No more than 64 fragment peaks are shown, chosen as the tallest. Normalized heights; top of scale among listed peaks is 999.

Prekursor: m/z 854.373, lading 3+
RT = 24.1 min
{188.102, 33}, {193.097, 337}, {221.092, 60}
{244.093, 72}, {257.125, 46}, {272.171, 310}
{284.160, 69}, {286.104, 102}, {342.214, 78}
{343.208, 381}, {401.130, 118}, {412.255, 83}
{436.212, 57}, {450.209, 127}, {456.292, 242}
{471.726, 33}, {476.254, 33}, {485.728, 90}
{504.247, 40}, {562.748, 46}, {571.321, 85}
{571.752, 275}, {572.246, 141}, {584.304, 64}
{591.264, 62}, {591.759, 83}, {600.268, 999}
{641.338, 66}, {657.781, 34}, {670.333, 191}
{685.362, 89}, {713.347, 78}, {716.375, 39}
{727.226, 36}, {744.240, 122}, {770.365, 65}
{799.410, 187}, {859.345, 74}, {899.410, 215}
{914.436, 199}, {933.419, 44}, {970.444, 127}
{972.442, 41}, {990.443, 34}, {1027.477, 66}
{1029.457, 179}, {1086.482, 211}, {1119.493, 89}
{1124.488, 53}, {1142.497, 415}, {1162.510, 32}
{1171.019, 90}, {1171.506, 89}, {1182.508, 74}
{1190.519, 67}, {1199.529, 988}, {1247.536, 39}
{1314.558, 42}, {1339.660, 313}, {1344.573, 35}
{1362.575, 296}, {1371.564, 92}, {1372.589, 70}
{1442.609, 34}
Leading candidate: GYP(+15.99)GLKGDEGEAGDP(+15.99)GDDNNDIAPR - 0.70
Labelled peaks:
y2	272.171
y3	343.208
y4	456.292
y5	571.321
y6	685.362
y7	799.410
y8	914.436
y9	1029.457
y10	1086.482
y11	1199.529
y11²⁺	600.268
y12	1314.558
y12²⁺	657.781
y13	1371.564
y14	1442.609
y23²⁺	1171.019
b2	221.092
b5	504.247
b9	933.419
b10	990.443
b11	1119.493
b12	1190.519
b13	1247.536
b14	1362.575
y11-NH3	1182.508
y11-H2O²⁺	591.264
y11-NH3²⁺	591.759
y23-NH3²⁺	1162.510
b10-H2O	972.442
b14-H2O	1344.573
a2	193.097
a5	476.254
AGD internal	244.093
P(+15.99)GL internal	284.160
GDP(+15.99) internal	286.104
DP(+15.99)GD internal	401.130
P(+15.99)GLK internal	412.255
P(+15.99)GLKGD internal	584.304

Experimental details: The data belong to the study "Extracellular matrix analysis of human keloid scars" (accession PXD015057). The sample was taken from Homo sapiens. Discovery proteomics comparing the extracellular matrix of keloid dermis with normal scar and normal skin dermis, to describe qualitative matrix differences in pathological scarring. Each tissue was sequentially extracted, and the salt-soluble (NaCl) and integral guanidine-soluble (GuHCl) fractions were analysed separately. Conditions of this sample: material: dermis (de-epithelialized skin); extract: 0.5 M sodium chloride (loosely bound ECM fraction). The peptides result from digestion with trypsin. The data come from Q Exactive.